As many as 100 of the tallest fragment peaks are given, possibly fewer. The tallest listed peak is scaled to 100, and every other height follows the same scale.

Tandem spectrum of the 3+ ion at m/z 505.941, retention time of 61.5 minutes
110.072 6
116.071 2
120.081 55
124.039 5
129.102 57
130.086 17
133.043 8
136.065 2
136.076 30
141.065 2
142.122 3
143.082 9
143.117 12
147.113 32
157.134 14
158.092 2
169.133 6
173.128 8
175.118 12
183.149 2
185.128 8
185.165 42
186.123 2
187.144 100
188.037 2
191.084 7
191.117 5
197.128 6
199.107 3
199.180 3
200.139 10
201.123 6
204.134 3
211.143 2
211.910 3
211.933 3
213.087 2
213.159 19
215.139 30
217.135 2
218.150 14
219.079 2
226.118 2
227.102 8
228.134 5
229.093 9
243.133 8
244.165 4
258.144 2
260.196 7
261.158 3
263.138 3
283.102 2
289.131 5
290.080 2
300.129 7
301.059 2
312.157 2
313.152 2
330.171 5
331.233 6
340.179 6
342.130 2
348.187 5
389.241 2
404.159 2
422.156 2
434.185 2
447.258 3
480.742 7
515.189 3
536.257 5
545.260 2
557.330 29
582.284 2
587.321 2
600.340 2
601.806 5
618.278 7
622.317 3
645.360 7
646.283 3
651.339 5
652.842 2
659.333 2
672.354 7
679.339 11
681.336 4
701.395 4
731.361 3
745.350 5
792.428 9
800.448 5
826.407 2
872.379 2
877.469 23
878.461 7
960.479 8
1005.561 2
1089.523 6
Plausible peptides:
  TLVLEC(+57.02)KDPEIAK, 99%
PTMs: carbamidomethylation on C6
Formula: C66H114N16O22S
Calculated monoisotopic mass: 1514.8014 Da
Backbone bonds with an ion: 10 of 12
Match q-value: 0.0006
Precursor neutral mass: 1514.801 Da
Assigned peaks:
- 129.10: y1-H2O
- 130.09: y1-NH3
- 133.04: Imm-C(cam)
- 147.11: y1
- 187.14: a2
- 197.13: b2-H2O
- 200.14: y2-H2O
- 201.12: y2-NH3
- 215.14: b2
- 218.15: y2
- 331.23: y3
- 342.13: internal DPE
- 404.16: internal C(+57.02)KD
- 480.74: y8(2+)
- 536.26: y9-H2O(2+)
- 545.26: y9(2+)
- 557.33: y5
- 601.81: y10(2+)
- 651.34: y11(2+)
- 672.35: y6
- 800.45: y7
- 960.48: y8
- 1089.52: y9

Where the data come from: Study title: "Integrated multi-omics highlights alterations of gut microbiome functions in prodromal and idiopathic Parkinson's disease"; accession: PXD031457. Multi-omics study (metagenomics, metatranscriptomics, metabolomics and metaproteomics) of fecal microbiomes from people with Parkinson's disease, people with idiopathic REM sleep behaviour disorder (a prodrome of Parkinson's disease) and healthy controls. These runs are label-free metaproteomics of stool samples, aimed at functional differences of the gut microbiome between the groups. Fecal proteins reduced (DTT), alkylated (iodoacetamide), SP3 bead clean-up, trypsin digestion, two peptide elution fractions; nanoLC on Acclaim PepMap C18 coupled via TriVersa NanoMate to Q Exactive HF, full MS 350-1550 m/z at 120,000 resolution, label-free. Sample details: organism: human gut metagenome; material: feces. The peptides result from digestion with trypsin. MS instrument: Q Exactive HF.